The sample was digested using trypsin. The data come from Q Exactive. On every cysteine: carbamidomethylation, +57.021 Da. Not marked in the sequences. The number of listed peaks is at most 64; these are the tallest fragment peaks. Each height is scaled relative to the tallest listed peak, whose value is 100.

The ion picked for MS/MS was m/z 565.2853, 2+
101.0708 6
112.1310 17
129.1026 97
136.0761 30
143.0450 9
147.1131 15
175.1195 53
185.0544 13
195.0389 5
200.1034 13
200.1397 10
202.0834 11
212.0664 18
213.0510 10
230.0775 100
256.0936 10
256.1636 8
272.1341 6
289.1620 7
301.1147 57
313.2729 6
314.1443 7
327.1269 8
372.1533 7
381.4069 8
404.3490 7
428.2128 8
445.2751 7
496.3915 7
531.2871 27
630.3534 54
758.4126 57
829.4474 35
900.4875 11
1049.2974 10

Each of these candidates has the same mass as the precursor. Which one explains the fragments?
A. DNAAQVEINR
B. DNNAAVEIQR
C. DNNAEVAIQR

A, that is, DNAAQVEINR.

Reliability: 99%
Peak labels: y1 (175.12) | y2 (289.16) | y4 (531.29) | y5 (630.35) | y6 (758.41) | y7 (829.45) | y8 (900.49) | b2 (230.08) | b3 (301.11) | b4 (372.15) | y2-NH3 (272.13) | b2-H2O (212.07) | b2-NH3 (213.05) | a2 (202.08) | internal AQ (200.10) | internal AQVE (428.21) | immonium Q (101.07)